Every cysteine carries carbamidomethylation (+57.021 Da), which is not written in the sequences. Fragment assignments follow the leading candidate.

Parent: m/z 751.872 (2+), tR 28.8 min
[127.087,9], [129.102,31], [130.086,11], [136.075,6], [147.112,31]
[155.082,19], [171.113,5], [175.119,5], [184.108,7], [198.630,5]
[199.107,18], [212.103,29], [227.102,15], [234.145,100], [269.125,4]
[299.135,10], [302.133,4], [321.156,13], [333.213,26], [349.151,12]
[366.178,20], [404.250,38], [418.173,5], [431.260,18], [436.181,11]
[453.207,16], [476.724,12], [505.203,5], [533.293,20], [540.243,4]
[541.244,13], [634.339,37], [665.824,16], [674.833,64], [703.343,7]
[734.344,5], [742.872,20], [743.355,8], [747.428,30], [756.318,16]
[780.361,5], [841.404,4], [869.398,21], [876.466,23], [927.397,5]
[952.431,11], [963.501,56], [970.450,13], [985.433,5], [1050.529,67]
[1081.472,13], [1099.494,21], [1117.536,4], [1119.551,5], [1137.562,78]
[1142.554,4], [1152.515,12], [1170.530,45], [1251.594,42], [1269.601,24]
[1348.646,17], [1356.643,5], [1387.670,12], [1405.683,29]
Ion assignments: y2 234.15; y11 1137.56; y10 1050.53; y13++ 674.83; y9 963.50; b12 1170.53; y12 1251.59; y4 404.25; y6 634.34; y1-H2O 129.10; y1 147.11; y7 747.43; int PN 212.10; y14 1405.68; y3 333.21; b13 1269.60; y8 876.47; b9 869.40; b11 1099.49; b4 366.18; prec-H2O++ 742.87; y5 533.29; b2 155.08; y13 1348.65; b8 756.32; b5 453.21; y13-H2O++ 665.82; b10 970.45; b11-H2O 1081.47; b12-H2O 1152.52; y14-H2O 1387.67; b4-NH3 349.15; b10-H2O 952.43; y1-NH3 130.09; b5-NH3 436.18; int PNS 299.14; a2 127.09; prec-NH3++ 743.36; y14++ 703.34; int PN-CO 184.11; b14 1356.64; int AV 171.11; y11-H2O 1119.55; int GPN 269.13; b6 540.24; a9 841.40; int TEA 302.13
Match: PGPNSSSELTEAVSK, very high
PTMs: none
Calculated monoisotopic mass: 1501.7260 Da
Share of listed intensity explained: 89%
Cleavages seen: 14 of 14
Source protein: Eukaryotic translation initiation factor 3 subunit K (SMACR_06053, A0A8S8ZHC4)
Protein's organism: Sordaria macrospora
Neutral mass: 1501.729 Da
Cleavage: one end was not made by the enzyme
Order not shown by the fragments: none

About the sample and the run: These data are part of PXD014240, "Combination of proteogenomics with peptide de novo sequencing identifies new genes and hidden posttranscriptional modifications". The sample was obtained from Sordaria macrospora. Experimental condition: strain: R19027 (wild type); genotype: wild type; genome: PRJNA391581; material: mycelium; time: 7 days; medium: BMM liquid medium; method: trypsin digestion, pH 8. The digestion used trypsin.